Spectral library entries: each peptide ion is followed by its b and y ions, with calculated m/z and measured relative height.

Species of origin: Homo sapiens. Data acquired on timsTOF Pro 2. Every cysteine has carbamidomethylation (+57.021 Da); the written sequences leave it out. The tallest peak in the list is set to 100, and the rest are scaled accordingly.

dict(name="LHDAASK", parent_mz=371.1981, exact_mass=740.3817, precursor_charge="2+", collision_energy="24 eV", peaks=[(234.145, 56, "y(2)+"), (251.150, 24, "b(2)+"), (305.182, 32, "y(3)+"), (366.177, 59, "b(3)+"), (376.219, 52, "y(4)+"), (437.214, 58, "b(4)+"), (491.246, 100, "y(5)+"), (508.251, 53, "b(5)+"), (595.283, 31, "b(6)+"), (628.305, 49, "y(6)+")])

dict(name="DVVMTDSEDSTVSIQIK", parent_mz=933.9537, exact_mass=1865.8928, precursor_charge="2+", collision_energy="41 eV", peaks=[(215.103, 20, "b(2)+"), (314.171, 100, "b(3)+"), (388.255, 46, "y(3)+"), (445.212, 39, "b(4)+"), (501.340, 8, "y(4)+"), (546.259, 29, "b(5)+"), (588.372, 40, "y(5)+"), (661.286, 37, "b(6)+"), (687.440, 29, "y(6)+"), (748.318, 17, "b(7)+"), (788.488, 28, "y(7)+"), (875.520, 43, "y(8)+"), (877.361, 42, "b(8)+"), (990.547, 22, "y(9)+"), (992.388, 11, "b(9)+"), (1119.589, 25, "y(10)+"), (1206.621, 10, "y(11)+"), (1321.648, 10, "y(12)+"), (1422.696, 9, "y(13)+")])

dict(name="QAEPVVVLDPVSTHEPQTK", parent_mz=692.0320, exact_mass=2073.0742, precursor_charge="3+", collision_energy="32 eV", peaks=[(248.160, 11, "y(2)+"), (329.146, 27, "b(3)+"), (420.714, 24, "y(7)++"), (426.198, 9, "b(4)+"), (464.230, 12, "y(8)++"), (473.272, 26, "y(4)+"), (513.764, 27, "y(9)++"), (525.267, 15, "b(5)+"), (562.291, 100, "y(10)++"), (602.314, 19, "y(5)+"), (619.804, 26, "y(11)++"), (624.335, 22, "b(6)+"), (676.346, 33, "y(12)++"), (723.404, 5, "b(7)+"), (725.880, 42, "y(13)++"), (739.373, 14, "y(6)+"), (775.415, 18, "y(14)++"), (824.949, 21, "y(15)++"), (840.421, 20, "y(7)+"), (873.475, 39, "y(16)++"), (927.453, 4, "y(8)+"), (937.997, 16, "y(17)++"), (964.492, 9, "b(18)++"), (1026.521, 16, "y(9)+"), (1123.574, 4, "y(10)+"), (1238.601, 9, "y(11)+"), (1351.685, 4, "y(12)+")])

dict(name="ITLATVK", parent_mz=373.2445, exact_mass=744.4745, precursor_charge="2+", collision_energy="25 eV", peaks=[(215.139, 17, "b(2)+"), (246.181, 35, "y(2)+"), (347.229, 27, "y(3)+"), (418.266, 46, "y(4)+"), (531.350, 46, "y(5)+"), (632.398, 100, "y(6)+")])

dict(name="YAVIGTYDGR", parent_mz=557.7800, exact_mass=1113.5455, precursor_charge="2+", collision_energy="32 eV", peaks=[(232.140, 11, "y(2)+"), (235.108, 33, "b(2)+"), (334.176, 20, "b(3)+"), (347.167, 8, "y(3)+"), (510.231, 19, "y(4)+"), (611.278, 24, "y(5)+"), (668.300, 100, "y(6)+"), (781.384, 47, "y(7)+"), (880.452, 20, "y(8)+"), (951.489, 18, "y(9)+")])

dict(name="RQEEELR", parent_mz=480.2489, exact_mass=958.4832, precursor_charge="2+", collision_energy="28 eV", peaks=[(285.167, 23, "b(2)+"), (288.203, 52, "y(2)+"), (414.210, 26, "b(3)+"), (417.246, 16, "y(3)+"), (543.252, 26, "b(4)+"), (546.288, 25, "y(4)+"), (672.295, 100, "b(5)+"), (675.331, 24, "y(5)+"), (785.379, 43, "b(6)+"), (803.389, 44, "y(6)+")])

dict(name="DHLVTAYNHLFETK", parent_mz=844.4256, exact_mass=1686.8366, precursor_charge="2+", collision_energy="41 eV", peaks=[(248.160, 20, "y(2)+"), (253.093, 28, "b(2)+"), (366.177, 100, "b(3)+"), (465.246, 26, "b(4)+"), (524.271, 15, "y(4)+"), (637.330, 24, "b(6)+"), (637.356, 24, "y(5)+"), (774.414, 8, "y(6)+"), (800.394, 23, "b(7)+"), (888.457, 14, "y(7)+"), (1051.496, 6, "b(9)+"), (1051.521, 29, "y(8)+"), (1122.558, 27, "y(9)+"), (1223.605, 15, "y(10)+")])

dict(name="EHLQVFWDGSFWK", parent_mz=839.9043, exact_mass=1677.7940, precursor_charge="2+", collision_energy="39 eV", peaks=[(333.192, 28, "y(2)+"), (380.193, 100, "b(3)+"), (480.261, 25, "y(3)+"), (508.251, 68, "b(4)+"), (567.293, 13, "y(4)+"), (607.320, 12, "b(5)+"), (624.314, 52, "y(5)+"), (739.341, 33, "y(6)+"), (754.388, 31, "b(6)+"), (925.420, 66, "y(7)+"), (1072.489, 42, "y(8)+")])